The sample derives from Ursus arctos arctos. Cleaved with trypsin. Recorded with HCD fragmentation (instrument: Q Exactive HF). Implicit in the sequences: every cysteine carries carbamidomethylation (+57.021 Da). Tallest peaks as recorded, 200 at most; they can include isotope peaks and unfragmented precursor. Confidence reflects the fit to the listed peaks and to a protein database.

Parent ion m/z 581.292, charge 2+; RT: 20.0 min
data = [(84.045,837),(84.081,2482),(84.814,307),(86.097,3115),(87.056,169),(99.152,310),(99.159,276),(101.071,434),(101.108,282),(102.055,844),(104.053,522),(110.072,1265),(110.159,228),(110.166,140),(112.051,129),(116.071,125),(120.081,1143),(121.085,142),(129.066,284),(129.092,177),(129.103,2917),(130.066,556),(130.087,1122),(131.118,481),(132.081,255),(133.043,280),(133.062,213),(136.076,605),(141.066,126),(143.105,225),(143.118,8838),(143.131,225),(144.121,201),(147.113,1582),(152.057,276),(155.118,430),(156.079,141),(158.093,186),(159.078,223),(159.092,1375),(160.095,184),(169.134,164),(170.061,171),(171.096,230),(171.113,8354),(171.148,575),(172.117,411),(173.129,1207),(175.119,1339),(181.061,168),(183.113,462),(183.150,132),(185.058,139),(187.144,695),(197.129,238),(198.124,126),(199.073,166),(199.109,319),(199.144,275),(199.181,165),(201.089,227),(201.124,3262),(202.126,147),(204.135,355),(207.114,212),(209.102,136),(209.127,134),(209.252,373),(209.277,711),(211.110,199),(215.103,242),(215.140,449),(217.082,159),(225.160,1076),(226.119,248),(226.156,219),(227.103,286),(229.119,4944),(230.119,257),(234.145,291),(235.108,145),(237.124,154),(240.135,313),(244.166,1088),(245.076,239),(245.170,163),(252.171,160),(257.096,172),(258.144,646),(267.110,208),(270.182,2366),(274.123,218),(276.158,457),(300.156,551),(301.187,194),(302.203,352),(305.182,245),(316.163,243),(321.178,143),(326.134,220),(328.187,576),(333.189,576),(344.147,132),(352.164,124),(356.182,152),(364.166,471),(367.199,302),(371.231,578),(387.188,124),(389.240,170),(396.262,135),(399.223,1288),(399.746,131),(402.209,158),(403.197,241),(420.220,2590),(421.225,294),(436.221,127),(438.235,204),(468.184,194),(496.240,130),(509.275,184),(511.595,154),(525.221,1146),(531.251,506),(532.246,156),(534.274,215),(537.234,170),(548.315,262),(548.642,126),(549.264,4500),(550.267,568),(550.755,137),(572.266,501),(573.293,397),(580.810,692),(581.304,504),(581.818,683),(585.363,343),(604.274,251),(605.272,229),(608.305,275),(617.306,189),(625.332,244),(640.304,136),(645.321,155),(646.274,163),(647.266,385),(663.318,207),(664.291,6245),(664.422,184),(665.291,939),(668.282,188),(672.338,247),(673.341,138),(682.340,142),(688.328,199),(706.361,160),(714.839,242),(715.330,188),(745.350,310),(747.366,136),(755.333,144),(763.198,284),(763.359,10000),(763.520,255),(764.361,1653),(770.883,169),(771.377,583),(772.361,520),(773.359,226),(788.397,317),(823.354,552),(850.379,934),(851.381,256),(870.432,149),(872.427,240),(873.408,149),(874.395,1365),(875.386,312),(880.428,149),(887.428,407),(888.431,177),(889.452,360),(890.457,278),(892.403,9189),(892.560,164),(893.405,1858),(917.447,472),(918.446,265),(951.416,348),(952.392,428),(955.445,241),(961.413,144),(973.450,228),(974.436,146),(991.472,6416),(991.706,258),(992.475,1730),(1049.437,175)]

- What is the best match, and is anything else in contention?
  AVVEVDESGTR
Probability correct: 0.99
Alternatives: -

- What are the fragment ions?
  175.119 is y1; 333.189 is y3; 420.220 is y4; 549.264 is y5; 664.291 is y6; 763.359 is y7; 892.403 is y8; 991.472 is y9; 496.240 is y9(2+); 171.113 is b2; 270.182 is b3; 399.223 is b4; 158.093 is y1-NH3; 316.163 is y3-NH3; 402.209 is y4-H2O; 403.197 is y4-NH3; 531.251 is y5-H2O; 646.274 is y6-H2O; 647.266 is y6-NH3; 745.350 is y7-H2O; 874.395 is y8-H2O; 974.436 is y9-NH3; 252.171 is b3-H2O; 143.118 is a2; 371.231 is a4; 141.066 is internal GT-H2O; 159.078 is internal GT; 171.148 is internal VV-CO; 199.073 is internal ES-H2O; 199.144 is internal VV; 201.124 is internal VE-CO; 211.110 is internal VE-H2O; 215.103 is internal VD; 217.082 is internal ES; 229.119 is internal VE; 245.076 is internal DE; 326.134 is internal EVD-H2O; 328.187 is internal VVE; 344.147 is internal EVD; 84.045 is imm E-H2O; 102.055 is imm E; 144.121 is a2 13C; 172.117 is b2 13C; 202.126 is internal VE-CO 13C; 230.119 is internal VE 13C; 421.225 is y4 13C; 550.267 is y5 13C; 665.291 is y6 13C; 764.361 is y7 13C; 893.405 is y8 13C; 992.475 is y9 13C
Likely also present: ICSQYAAYGK [z=2] - 147.113 is y1; 204.135 is y2; 274.123 is b2; 367.199 is y3; 438.235 is y4; 509.275 is y5; 672.338 is y6; 887.428 is y8